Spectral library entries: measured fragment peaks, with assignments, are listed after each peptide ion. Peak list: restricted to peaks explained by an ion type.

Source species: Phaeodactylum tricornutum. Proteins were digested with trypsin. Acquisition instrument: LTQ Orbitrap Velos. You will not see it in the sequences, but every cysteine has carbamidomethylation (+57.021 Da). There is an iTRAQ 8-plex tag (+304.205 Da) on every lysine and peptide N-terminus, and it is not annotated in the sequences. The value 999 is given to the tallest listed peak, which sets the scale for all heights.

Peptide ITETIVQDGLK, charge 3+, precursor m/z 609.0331
101.071 103 immonium Q
228.134 131 int(VQ)
244.093 138 int(QD)
301.114 64 int(QDG)
305.209 128 cleaved tag
343.161 96 int(VQD)
418.293 404 b1
423.751 153 y5-H2O 2+
451.315 941 y1
519.341 112 b2
564.398 161 y2
621.420 493 y3
648.383 365 b3
718.435 57 y4-H2O
731.421 597 b4-H2O
736.447 574 y4
749.430 999 b4
834.519 95 a5
844.503 250 b5-H2O
846.490 101 y5-H2O
847.481 229 y5-NH3
862.514 769 b5
864.504 320 y5
961.583 322 b6
963.574 150 y6
1261.686 68 b9
Reliability: 0.99

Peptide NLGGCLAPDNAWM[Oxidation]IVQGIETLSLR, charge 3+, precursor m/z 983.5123
159.092 335 immonium W
175.119 95 y1
327.130 122 int(PDN)
334.122 81 int(WM[Oxidation])
375.235 150 y3
398.167 145 int(APDN)
419.252 81 b1
532.338 85 b2
589.365 122 b3
718.407 135 y6
731.282 78 int(PDNAWM[Oxidation])
806.412 168 b5
888.515 514 y8
919.495 268 b6
990.532 999 b7
998.560 58 y9-H2O
999.550 116 y9-NH3
1016.574 482 y9
1115.644 443 y10
1202.604 75 b9
1228.723 249 y11
1311.758 123 y12-CH4SO
1316.672 111 b10
1375.761 128 y12
1387.695 272 b11
Reliability: 0.99

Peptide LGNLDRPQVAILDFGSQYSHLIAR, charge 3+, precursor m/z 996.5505
175.119 299 y1
246.156 119 y2
418.293 722 b1
487.289 165 b6 2+
639.832 131 y11 2+
649.380 167 b9 2+
684.896 393 b10 2+
696.412 155 y6
741.436 485 b11 2+
797.979 310 b12 2+
817.465 206 b5
855.493 999 b13 2+
859.479 157 y7
929.022 134 b14 2+
956.554 177 b6-NH3
957.544 141 b15 2+
987.525 154 y8
990.875 567 precursor-NH3 3+
1074.572 130 y9
1086.083 362 y19 2+
1131.593 352 y10
1278.660 743 y11
1285.677 609 y23 2+
1393.694 354 y12
1506.776 202 y13
1507.777 244 y13 isotope
Reliability: 0.99